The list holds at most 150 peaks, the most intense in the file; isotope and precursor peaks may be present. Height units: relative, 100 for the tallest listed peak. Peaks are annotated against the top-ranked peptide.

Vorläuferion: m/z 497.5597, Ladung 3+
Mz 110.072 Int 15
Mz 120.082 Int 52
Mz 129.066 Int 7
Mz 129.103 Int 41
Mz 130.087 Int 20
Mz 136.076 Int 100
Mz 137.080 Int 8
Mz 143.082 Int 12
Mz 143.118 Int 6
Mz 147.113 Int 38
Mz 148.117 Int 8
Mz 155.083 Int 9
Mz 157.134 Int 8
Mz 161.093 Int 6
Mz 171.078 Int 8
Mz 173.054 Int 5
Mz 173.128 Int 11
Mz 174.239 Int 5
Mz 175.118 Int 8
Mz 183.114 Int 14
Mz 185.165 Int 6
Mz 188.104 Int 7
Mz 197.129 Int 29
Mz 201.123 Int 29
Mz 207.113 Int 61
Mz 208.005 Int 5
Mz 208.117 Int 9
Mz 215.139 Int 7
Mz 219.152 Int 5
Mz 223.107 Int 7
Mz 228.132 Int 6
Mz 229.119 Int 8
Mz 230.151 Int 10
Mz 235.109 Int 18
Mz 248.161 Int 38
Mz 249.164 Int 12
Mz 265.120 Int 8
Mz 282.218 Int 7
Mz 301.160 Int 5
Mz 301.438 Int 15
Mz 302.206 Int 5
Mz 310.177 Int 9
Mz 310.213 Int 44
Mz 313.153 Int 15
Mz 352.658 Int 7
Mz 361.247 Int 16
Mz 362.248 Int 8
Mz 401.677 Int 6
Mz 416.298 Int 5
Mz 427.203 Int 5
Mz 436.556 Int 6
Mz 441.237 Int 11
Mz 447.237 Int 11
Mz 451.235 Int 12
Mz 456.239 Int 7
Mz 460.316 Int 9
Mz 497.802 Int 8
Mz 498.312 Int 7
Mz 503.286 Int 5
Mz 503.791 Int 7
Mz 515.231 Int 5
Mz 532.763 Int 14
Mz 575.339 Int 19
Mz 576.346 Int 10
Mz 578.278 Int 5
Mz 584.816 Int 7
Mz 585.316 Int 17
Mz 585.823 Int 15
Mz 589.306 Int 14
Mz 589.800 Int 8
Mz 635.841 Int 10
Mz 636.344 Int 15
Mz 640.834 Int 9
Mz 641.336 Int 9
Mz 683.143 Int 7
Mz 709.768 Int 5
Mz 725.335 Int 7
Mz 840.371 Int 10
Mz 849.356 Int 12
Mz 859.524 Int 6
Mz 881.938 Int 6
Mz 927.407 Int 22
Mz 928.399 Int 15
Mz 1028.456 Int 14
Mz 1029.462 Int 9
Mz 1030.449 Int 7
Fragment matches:
- 147.113: y1 +K
- 310.177: y2 +Y
- 447.237: y3 +H
- 578.278: y4 +M
- 840.371: y6 +DF
- 927.407: y7 +S
- 1028.456: y8 +T
- 235.109: b2 +AY
- 129.103: y1-18
- 130.087: y1-17
- 207.113: a2
- 110.072: imm(H)
- 120.082: imm(F)
- 136.076: imm(Y)
- 137.080: imm(Y) isotope
- 148.117: y1 isotope
- 208.117: a2 isotope
- 1029.462: y8 isotope
Proposed peptide: AYEVTSDFMHYK
Estimated confidence: 0.99
Mods: none; Chemical formula: C68H95N15O21S; Calculated mass: 1489.6548 Da; Precursor error: +1.7 ppm; Share of listed intensity explained: 39%; Bond coverage: 8 of 11; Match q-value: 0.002; Protein: Pro-cathepsin H (ctsh, Q6NWF2); Position in protein: 247-258; Measured neutral mass: 1489.657 Da; Specificity: one end was not made by the enzyme; Order not fixed by the main ion series: A1-Y2, E3-V4, D7-F8

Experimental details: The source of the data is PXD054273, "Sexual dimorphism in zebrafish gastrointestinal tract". Sampled organism(s): Danio rerio. Label-free proteomics of the zebrafish gastrointestinal tract to identify proteins underlying sexual dimorphism in digestion, absorption and drug metabolism. The sample: material: gastrointestinal tract. Digestion enzyme: trypsin. Precursors were fragmented using HCD; instrument: Q Exactive HF.